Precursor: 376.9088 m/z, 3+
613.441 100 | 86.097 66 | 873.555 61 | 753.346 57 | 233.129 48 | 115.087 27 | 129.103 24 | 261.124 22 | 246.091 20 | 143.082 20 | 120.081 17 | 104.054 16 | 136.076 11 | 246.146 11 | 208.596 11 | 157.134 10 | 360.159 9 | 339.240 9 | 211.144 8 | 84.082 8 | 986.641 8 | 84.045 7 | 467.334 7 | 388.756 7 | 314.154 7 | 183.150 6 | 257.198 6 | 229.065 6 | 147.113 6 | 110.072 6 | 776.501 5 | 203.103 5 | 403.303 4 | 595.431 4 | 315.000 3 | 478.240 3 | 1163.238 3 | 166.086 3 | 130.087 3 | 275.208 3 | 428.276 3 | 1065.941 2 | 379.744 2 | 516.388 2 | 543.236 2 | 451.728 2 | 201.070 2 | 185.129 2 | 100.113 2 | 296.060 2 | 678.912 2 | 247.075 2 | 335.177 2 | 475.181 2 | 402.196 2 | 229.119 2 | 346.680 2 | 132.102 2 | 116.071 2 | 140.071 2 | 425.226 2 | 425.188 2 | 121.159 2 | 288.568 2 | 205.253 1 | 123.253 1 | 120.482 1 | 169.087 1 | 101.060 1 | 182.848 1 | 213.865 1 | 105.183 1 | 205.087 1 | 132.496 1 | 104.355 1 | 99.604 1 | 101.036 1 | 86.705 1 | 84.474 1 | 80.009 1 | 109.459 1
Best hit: AALPYPLKKK
Probability: 0.99
PTMs: none
Elemental formula: C55H93N13O12
Monoisotopic mass: 1127.7067 Da
Mass error: -1.9 ppm
Bonds covered: 8 of 9
Species: Homo sapiens
Measured neutral mass: 1127.705 Da
Residues the ladder does not order: none
Identified fragments:
* 147.113 = y(1)
* 275.208 = y(2)
* 403.303 = y(3)
* 516.388 = y(4)
* 613.441 = y(5)
* 776.501 = y(6)
* 388.756 = y(6)²⁺
* 873.555 = y(7)
* 986.641 = y(8)
* 143.082 = b(2)
* 129.103 = y(1)-H2O
* 130.087 = y(1)-NH3
* 257.198 = y(2)-H2O
* 115.087 = a(2)
* 157.134 = internal AL-CO
* 183.150 = internal LP-CO
* 185.129 = internal AL
* 211.144 = internal LP
* 233.129 = internal PY-CO
* 261.124 = internal PY
* 339.240 = internal PLK
* 467.334 = internal PLKK
* 84.082 = immonium K-NH3
* 86.097 = immonium L/I
* 136.076 = immonium Y

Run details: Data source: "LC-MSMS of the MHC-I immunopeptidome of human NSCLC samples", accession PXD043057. The sample was obtained from Homo sapiens. Recorded for this sample: material: lung tumor tissue; clinical group: non-small cell lung carcinoma; extract: MHC class I immunoprecipitation (W6/32), eluted peptides. Protease: none. Spectrometer: orbitrap.